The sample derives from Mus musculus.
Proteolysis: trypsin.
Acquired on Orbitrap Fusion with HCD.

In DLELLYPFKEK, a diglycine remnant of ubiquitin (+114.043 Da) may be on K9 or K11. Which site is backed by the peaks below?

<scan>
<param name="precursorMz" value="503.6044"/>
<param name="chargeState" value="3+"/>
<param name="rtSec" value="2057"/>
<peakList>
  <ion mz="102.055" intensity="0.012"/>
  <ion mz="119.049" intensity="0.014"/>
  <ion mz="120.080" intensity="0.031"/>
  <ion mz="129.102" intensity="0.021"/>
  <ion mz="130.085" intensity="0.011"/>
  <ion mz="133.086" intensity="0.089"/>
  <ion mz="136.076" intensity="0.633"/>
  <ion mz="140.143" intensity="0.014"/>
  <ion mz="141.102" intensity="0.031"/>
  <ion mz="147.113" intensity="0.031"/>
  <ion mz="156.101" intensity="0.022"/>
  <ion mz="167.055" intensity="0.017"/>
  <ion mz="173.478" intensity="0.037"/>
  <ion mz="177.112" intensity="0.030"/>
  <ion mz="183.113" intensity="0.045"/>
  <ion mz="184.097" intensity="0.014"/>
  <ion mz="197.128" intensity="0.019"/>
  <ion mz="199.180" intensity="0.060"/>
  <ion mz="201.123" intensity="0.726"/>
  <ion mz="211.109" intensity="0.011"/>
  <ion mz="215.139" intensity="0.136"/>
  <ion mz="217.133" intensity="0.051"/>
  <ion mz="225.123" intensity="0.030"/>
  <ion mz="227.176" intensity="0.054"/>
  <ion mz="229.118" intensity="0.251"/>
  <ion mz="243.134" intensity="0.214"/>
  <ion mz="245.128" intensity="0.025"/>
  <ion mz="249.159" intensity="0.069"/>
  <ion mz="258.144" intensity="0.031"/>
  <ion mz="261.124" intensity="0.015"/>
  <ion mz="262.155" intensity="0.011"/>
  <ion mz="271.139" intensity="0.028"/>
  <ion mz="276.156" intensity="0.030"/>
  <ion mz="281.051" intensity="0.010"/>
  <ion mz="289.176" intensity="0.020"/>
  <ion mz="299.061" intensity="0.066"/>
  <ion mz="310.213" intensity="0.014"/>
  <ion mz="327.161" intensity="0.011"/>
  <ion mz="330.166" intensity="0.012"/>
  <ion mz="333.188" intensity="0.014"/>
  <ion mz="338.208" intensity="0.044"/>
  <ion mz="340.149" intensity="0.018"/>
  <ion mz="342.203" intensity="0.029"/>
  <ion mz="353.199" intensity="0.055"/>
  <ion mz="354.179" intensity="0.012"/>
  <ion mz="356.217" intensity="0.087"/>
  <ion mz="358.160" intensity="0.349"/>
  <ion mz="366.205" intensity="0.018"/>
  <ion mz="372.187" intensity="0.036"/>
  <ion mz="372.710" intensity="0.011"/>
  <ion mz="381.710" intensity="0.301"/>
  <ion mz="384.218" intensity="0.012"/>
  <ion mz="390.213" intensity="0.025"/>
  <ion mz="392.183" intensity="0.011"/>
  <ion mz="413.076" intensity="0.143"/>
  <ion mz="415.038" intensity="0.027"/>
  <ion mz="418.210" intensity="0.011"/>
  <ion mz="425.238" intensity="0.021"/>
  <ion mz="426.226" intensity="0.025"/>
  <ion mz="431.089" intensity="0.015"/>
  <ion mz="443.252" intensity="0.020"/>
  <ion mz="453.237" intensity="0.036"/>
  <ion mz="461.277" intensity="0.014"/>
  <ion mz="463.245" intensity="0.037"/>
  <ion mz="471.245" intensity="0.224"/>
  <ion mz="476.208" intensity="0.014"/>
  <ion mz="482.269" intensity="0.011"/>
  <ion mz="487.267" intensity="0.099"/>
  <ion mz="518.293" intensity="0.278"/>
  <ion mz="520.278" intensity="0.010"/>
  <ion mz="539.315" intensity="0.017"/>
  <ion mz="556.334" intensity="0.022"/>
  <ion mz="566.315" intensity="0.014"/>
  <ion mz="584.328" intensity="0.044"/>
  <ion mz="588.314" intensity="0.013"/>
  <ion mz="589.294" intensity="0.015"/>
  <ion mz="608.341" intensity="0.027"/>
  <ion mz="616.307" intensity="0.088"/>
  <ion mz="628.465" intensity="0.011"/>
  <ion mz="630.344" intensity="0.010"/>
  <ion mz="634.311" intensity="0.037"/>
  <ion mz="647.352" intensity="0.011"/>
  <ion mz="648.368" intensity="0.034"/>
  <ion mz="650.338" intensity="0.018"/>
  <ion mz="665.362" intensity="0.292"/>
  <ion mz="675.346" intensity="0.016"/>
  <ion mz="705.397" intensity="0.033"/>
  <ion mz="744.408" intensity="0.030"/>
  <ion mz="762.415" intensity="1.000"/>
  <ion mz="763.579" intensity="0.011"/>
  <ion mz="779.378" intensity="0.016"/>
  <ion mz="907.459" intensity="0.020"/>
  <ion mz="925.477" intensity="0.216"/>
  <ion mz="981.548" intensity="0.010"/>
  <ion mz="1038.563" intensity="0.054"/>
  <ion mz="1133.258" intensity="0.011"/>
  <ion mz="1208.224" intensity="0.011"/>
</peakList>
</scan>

K9 fits y1 at 147.113 and y2 at 276.156; the alternative, K11, fails to. K9 bears the modification, and the peptide is DLELLYPFK(+114.04)EK.

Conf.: 0.99
Ions assigned: 762.42 y5; 201.12 a2; 136.08 Y immonium; 358.16 b3; 381.71 y5²⁺; 665.36 y4; 518.29 y3; 229.12 b2; 471.25 b4; 925.48 y6; 243.13 internal-LE; 215.14 internal-LE-CO; 487.27 internal-PFK(+114.04); 616.31 internal-PFK(+114.04)E; 356.22 internal-LEL; 199.18 internal-LL-CO; 1038.56 y7; 227.18 internal-LL; 217.13 internal-PF-CO; 338.21 internal-LEL-H2O; 584.33 b5; 463.25 y6²⁺; 453.24 b4-H2O; 372.19 internal-K(+114.04)E; 258.14 y2-H2O; 147.11 y1; 120.08 F immonium; 276.16 y2; 744.41 y5-H2O; 225.12 internal-LE-H2O; 245.13 internal-PF; 390.21 internal-FK(+114.04); 556.33 a5; 129.10 y1-H2O; 907.46 y6-H2O; 443.25 a4; 340.15 b3-H2O; 261.12 internal-YP; 566.32 b5-H2O; 333.19 y4²⁺; 354.18 internal-K(+114.04)E-H2O; 102.06 E immonium; 330.17 a3; 130.09 y1-NH3; 372.71 y5-H2O²⁺; 211.11 b2-H2O; 647.35 y4-H2O